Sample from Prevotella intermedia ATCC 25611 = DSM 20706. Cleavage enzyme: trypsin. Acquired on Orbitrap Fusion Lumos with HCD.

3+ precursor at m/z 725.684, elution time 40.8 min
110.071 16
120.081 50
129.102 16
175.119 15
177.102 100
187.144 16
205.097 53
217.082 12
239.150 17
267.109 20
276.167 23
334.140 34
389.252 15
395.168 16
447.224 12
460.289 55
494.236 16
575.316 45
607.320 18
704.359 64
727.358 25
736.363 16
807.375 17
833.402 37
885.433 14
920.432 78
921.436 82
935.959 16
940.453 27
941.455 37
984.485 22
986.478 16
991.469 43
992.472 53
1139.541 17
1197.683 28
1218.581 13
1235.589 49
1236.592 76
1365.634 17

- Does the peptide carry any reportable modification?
  No reportable modification.

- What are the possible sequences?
  GFELVQHEPFASEEDAITR [0.99]

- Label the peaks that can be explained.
  110.071 is Imm-H; 120.081 is Imm-F; 175.119 is y1; 177.102 is a2; 205.097 is b2; 217.082 is int SE; 267.109 is int HE; 276.167 is y2; 334.140 is b3; 389.252 is y3; 395.168 is int QHE; 447.224 is b4; 460.289 is y4; 494.236 is int VQHE; 575.316 is y5; 704.359 is y6; 833.402 is y7; 920.432 is y8; 921.436 is y8 iso1; 940.453 is b8; 991.469 is y9; 992.472 is y9 iso1; 1235.589 is y11

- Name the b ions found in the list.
  b2, b3, b4 and b8.

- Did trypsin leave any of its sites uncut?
  Missed sites: 0.